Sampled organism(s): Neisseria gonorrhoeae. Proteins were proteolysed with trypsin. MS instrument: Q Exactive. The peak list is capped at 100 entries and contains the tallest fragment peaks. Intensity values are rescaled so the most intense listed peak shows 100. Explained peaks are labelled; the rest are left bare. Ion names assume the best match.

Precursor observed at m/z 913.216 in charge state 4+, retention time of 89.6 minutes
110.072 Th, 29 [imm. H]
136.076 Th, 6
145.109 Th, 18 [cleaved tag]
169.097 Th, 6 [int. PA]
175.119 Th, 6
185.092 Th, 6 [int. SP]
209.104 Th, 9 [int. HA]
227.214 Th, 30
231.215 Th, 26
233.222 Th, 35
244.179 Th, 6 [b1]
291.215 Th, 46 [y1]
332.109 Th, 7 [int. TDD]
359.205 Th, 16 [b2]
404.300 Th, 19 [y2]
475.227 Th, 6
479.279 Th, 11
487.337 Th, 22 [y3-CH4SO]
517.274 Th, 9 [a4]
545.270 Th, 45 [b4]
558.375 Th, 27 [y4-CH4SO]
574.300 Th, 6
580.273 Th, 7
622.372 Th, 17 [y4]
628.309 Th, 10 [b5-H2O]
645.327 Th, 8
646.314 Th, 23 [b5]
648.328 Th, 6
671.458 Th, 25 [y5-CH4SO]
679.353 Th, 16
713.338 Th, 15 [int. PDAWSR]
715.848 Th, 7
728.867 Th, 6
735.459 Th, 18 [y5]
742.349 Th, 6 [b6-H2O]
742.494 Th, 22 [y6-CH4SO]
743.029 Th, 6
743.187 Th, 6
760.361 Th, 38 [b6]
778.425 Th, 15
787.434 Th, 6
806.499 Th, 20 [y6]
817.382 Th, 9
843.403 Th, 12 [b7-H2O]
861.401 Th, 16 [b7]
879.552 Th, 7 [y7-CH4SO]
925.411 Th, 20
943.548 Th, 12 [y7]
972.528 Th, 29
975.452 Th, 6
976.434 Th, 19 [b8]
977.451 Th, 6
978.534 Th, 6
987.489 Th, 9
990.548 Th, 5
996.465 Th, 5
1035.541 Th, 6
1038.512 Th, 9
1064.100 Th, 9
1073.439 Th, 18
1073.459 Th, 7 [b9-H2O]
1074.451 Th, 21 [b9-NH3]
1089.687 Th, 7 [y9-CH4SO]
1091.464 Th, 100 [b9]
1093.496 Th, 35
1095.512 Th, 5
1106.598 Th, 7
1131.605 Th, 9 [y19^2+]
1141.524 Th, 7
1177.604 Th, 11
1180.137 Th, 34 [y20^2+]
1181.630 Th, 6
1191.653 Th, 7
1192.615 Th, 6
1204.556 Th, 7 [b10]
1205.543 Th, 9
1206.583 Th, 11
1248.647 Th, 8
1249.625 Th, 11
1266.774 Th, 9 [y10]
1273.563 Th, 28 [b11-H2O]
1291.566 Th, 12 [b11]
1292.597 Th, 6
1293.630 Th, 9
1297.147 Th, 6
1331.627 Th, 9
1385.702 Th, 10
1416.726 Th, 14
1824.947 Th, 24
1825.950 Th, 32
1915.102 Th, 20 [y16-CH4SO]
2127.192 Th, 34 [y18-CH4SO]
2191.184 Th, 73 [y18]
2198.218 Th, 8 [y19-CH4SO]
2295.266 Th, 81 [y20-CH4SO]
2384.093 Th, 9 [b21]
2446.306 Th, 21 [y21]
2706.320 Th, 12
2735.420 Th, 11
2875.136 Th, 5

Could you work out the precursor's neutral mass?
By the relation M = (m/z − 1.00728) × 4, M is 3648.835 Da.

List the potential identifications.
- (+144.10)-VDGETNTDDLSPAPDAWSRPDIPLHALAM(+15.99)LK(+144.10)	99%
Further peaks fit a co-eluting peptide: (+144.10)-TNDVAGDGTTTATVLAQSIVAEGMK(+144.10) (3+, m/z 913.47): b3 475.227, y3 479.279, b4 574.300, y5 679.353, y6 778.425, b7 817.382, b9 975.452, y9 1106.598